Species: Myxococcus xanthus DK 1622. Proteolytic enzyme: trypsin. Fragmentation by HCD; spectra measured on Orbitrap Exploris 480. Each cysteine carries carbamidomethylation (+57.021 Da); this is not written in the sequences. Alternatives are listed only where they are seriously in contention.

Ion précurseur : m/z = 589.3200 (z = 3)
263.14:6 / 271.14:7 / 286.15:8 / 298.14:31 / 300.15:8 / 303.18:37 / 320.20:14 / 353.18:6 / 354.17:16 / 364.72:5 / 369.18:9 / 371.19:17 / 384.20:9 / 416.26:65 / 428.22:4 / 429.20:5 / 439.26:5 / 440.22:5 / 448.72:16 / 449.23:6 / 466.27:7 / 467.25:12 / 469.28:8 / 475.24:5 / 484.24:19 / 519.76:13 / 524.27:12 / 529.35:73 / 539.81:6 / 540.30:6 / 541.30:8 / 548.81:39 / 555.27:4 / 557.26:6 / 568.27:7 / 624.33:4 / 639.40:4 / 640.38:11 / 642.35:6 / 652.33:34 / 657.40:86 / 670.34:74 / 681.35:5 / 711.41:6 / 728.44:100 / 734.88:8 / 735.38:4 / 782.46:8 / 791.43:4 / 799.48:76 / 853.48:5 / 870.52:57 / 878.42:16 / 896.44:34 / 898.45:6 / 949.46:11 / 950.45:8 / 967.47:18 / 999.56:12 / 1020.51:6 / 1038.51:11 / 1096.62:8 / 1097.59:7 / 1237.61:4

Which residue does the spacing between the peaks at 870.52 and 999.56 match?
Observed difference: 129.04. Matching residue: glutamate (E). Residue mass: 129.04.

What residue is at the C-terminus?
R (arginine).

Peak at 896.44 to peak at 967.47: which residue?
A residue mass of 71.04, that of alanine (A), matches the observed gap of 71.03.

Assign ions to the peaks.
303.18 -> y(2) +QR | 416.26 -> y(3) +L | 529.35 -> y(4) +L | 657.40 -> y(5) +Q | 728.44 -> y(6) +A | 364.72 -> y(6) 2+ | 799.48 -> y(7) +A | 870.52 -> y(8) +A | 999.56 -> y(9) +E | 1096.62 -> y(10) +P | 548.81 -> y(10) 2+ | 371.19 -> b(3) +QLE | 541.30 -> b(5) +LG | 670.34 -> b(6) +E | 896.44 -> b(8) +PE | 967.47 -> b(9) +A | 1038.51 -> b(10) +A | 1237.61 -> b(12) +AQ | 286.15 -> y(2)-NH3 | 640.38 -> y(5)-NH3 | 711.41 -> y(6)-NH3 | 782.46 -> y(7)-NH3 | 853.48 -> y(8)-NH3 | 539.81 -> y(10)-H2O 2+ | 540.30 -> y(10)-NH3 2+ | 353.18 -> b(3)-H2O | 354.17 -> b(3)-NH3 | 466.27 -> b(4)-H2O | 467.25 -> b(4)-NH3 | 524.27 -> b(5)-NH3 | 652.33 -> b(6)-H2O | 878.42 -> b(8)-H2O | 949.46 -> b(9)-H2O | 950.45 -> b(9)-NH3 | 1020.51 -> b(10)-H2O | 642.35 -> a(6) | 271.14 -> int(AAQ) | 298.14 -> int(PEA) | 300.15 -> int(ELG) | 369.18 -> int(PEAA) | 429.20 -> int(ELGE) | 568.27 -> int(PEAAAQ)

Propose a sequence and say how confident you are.
QLELGEPEAAAQLLQR - confident, 99%

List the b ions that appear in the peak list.
b3, b5, b6, b8, b9, b10 and b12.

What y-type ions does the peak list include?
y2, y3, y4, y5, y6, y7, y8, y9 and y10.

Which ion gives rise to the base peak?
Peak at m/z 728.44, assigned y(6): the last 6 residues (AQLLQR), charge 1+.

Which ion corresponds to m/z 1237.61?
The annotation at m/z 1237.61 is b(12), which stands for the first 12 residues (QLELGEPEAAAQ), charge 1+.